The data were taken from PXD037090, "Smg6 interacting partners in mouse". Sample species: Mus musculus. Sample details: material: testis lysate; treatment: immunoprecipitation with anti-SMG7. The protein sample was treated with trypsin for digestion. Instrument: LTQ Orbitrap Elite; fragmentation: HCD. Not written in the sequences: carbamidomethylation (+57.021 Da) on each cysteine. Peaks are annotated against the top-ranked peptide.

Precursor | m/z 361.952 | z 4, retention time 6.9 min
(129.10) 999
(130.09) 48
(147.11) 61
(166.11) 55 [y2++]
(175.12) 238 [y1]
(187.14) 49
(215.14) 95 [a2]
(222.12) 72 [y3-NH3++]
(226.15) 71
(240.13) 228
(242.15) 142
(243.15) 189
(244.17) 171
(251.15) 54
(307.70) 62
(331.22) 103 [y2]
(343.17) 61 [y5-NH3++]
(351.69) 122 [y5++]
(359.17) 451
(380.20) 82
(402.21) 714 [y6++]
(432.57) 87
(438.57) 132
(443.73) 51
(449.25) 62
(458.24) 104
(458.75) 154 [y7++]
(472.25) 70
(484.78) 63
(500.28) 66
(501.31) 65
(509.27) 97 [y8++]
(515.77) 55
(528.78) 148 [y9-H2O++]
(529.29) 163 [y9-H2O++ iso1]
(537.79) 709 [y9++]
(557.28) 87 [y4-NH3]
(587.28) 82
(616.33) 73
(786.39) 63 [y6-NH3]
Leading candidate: LEKGTITQNERR
Probability: 99%
Modified residues: none | Elemental formula: C59H105N21O21 | Intensity explained: 45% | Species: Mus musculus | Measured neutral mass: 1443.779 Da